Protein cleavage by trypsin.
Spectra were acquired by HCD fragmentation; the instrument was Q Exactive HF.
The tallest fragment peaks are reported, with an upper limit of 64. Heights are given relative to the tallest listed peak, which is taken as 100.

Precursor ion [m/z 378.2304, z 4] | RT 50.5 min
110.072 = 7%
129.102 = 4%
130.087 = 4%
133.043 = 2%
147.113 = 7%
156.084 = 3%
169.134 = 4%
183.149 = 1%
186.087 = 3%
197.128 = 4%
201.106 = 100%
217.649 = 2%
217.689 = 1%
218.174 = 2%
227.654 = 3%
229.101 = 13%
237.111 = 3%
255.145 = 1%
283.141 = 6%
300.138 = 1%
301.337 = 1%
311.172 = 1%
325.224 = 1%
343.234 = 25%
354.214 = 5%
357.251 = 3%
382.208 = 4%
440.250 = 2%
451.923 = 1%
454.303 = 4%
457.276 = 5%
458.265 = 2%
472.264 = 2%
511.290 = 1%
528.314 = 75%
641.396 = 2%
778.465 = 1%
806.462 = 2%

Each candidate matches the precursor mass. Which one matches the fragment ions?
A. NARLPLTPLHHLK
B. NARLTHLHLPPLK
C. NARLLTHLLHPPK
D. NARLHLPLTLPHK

(B)
The b and y ions that match come to 3 for A, 7 for B, 4 for C and 3 for D.

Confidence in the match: secure
Matched peaks:
mz,ion
147.11,y1
110.07,immonium H
454.30,y4
129.10,y1-18
130.09,y1-17
186.09,b2
357.25,y3
227.65,y4^2
806.46,b7
472.26,b8^2
778.47,a7